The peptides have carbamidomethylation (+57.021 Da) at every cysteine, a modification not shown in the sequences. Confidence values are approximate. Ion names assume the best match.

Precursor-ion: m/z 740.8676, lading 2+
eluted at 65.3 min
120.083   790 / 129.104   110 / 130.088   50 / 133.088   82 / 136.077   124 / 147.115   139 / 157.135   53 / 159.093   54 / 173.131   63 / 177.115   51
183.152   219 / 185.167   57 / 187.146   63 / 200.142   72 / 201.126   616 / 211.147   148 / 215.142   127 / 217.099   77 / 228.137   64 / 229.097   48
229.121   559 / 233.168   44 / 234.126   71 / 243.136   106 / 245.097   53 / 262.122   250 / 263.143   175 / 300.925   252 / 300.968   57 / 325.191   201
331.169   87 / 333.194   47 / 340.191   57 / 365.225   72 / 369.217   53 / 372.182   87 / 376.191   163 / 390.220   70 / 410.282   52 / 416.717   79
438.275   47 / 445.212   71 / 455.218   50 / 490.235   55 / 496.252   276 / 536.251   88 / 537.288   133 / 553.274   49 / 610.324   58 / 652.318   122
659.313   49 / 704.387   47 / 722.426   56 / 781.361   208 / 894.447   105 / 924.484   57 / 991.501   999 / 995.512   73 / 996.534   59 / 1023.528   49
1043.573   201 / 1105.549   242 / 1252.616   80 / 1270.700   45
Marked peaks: {"147.115": "y1+ +K", "333.194": "y2+ +W", "390.220": "y3+ +G", "537.288": "y4+ +F", "652.318": "y5+ +D", "781.361": "y6+ +E", "894.447": "y7+ +I", "991.501": "y8+ +P", "496.252": "y8++", "1105.549": "y9+ +N", "553.274": "y9++", "1252.616": "y10+ +F", "229.121": "b2+ +DL", "376.191": "b3+ +F", "490.235": "b4+ +N", "129.104": "y1-H2O+", "130.088": "y1-NH3+", "201.126": "a2+", "183.152": "int(PI-CO)", "211.147": "int(PI)", "215.142": "int(IE-CO)", "234.126": "int(FN-CO)", "243.136": "int(IE)", "262.122": "int(FN)", "325.191": "int(NPI)", "340.191": "int(PIE)", "455.218": "int(PIED)", "659.313": "int(PIEDFG)", "120.083": "imm F", "159.093": "imm W"}
Proposed peptides:
1. DLFNPIEDFGWK [99%]
Molecular formula: C71H97N15O20 | Bond coverage: 10 of 11 | Precursor neutral mass: 1479.721 Da | Residues whose order the peaks leave open: D1-L2

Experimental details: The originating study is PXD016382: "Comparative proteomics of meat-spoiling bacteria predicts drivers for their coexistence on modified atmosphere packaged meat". Recorded for this sample: material: bacterial cells; medium: meat simulation medium; time: exponential growth phase. Proteins were cut into peptides with trypsin. Instrument: Q Exactive HF-X, HCD.